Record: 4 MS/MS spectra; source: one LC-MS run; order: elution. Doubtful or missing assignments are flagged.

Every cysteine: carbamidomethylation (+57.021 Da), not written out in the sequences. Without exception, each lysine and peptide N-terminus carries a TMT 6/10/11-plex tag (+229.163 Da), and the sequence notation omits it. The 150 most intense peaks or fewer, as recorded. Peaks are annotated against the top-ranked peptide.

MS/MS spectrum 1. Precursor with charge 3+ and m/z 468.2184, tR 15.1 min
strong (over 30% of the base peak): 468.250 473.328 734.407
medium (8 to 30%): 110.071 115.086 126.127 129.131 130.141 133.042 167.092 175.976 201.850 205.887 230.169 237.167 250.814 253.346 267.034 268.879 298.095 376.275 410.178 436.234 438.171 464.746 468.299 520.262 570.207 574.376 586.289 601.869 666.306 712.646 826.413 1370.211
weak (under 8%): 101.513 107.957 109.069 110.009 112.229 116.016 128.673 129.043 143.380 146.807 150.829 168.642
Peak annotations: none made
Putative peptide: none found

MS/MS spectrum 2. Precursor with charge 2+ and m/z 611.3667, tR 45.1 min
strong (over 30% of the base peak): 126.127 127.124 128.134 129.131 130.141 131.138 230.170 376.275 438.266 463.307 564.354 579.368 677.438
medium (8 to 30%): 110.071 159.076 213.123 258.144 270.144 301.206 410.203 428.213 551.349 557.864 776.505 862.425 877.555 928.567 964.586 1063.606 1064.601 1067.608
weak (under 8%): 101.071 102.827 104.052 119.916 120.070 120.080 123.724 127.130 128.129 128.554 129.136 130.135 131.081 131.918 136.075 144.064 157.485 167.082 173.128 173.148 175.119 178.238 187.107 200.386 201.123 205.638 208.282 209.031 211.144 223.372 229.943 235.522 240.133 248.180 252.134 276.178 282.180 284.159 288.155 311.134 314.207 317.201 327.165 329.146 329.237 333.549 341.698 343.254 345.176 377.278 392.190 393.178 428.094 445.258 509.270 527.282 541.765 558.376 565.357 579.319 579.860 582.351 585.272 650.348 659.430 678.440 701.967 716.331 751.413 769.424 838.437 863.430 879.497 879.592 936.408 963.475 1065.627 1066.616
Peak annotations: none made
Putative peptide: no reliable match

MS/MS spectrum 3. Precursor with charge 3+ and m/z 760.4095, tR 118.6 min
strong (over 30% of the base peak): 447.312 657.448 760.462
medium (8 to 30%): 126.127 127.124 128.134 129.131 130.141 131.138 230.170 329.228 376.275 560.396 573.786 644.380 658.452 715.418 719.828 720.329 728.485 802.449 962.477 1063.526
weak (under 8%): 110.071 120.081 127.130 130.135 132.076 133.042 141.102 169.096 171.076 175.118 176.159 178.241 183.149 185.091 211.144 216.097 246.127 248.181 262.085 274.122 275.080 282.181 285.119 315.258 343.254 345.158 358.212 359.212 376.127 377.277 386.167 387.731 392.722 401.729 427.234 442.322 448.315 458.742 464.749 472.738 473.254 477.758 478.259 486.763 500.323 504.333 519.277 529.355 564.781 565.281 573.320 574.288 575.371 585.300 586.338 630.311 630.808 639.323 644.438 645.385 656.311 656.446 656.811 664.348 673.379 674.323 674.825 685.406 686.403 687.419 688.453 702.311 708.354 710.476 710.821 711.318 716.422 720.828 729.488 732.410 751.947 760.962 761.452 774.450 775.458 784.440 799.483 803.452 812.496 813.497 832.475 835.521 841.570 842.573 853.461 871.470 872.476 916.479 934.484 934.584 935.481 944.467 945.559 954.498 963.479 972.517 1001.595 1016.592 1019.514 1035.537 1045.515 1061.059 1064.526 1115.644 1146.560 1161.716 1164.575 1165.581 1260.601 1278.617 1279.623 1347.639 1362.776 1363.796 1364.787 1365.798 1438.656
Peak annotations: none made
Putative peptide: no confident match

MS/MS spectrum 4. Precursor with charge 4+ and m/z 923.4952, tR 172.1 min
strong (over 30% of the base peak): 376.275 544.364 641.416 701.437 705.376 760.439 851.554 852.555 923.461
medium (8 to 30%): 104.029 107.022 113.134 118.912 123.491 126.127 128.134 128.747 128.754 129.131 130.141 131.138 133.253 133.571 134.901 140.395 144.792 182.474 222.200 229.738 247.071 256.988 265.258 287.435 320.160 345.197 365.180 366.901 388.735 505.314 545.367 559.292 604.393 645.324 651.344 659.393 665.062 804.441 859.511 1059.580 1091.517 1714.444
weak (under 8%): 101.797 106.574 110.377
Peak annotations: none made
Putative peptide: no reliable match

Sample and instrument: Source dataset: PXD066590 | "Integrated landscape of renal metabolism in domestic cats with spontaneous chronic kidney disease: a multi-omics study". The sample analysed here came from Felis catus. The sample: material: kidney cortex. The peptides result from digestion with trypsin. Data were collected on Orbitrap Fusion Lumos.